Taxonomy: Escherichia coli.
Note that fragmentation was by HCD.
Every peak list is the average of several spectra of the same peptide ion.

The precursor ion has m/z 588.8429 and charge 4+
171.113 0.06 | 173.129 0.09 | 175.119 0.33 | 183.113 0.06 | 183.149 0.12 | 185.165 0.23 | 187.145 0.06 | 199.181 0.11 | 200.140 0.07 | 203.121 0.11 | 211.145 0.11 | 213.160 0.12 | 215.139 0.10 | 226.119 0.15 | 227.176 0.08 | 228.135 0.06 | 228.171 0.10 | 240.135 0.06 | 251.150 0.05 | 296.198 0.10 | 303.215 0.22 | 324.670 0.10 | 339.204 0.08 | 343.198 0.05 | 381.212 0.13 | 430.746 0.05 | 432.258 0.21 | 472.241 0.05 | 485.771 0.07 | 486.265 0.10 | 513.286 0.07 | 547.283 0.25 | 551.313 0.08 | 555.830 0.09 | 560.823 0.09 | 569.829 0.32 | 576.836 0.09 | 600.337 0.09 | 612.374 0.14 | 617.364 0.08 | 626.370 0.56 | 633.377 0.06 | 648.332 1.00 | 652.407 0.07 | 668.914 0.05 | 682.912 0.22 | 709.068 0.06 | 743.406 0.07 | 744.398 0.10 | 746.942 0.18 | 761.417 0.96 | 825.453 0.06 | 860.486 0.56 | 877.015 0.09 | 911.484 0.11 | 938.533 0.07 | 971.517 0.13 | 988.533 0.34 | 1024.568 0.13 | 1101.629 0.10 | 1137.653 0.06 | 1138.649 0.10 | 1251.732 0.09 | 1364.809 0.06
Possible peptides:
1. VKDEKPQLSLLLQVLTDEKR 99%
Cleavages seen: 17 of 19 | Species: Escherichia coli
Peak labels:
  648.332 y5
  761.417 y6
  860.486 y7
  626.370 b11²⁺
  175.119 y1
  569.829 b10²⁺
  547.283 y4
  185.165 internal VL-CO
  682.912 b12²⁺
  303.215 y2
  432.258 y3
  746.942 b13²⁺
  226.119 internal PQ
  381.212 y6²⁺
  971.517 y8-NH3
  213.160 internal VL
  211.145 b2-NH3
  199.181 internal LL-CO
  1138.649 b10
  228.171 b2
  324.670 y5²⁺
  1101.629 y9
  215.139 internal LT
  486.265 y8-NH3²⁺
  560.823 b10-H2O²⁺
  1251.732 b11
  877.015 y15²⁺
  600.337 b5
  617.364 b11-H2O²⁺
  551.313 y9²⁺
  227.176 internal LL
  339.204 internal PQL
  938.533 b8
  200.140 internal QV-CO
  513.286 b9²⁺
  743.406 y6-H2O
  652.407 internal PQLSLL
  485.771 y8-H2O²⁺
  825.453 b7
  1364.809 b12
  187.145 internal LT-CO
  228.135 internal QV
  709.068 y18³⁺
  472.241 b4
  430.746 y7²⁺
  343.198 b3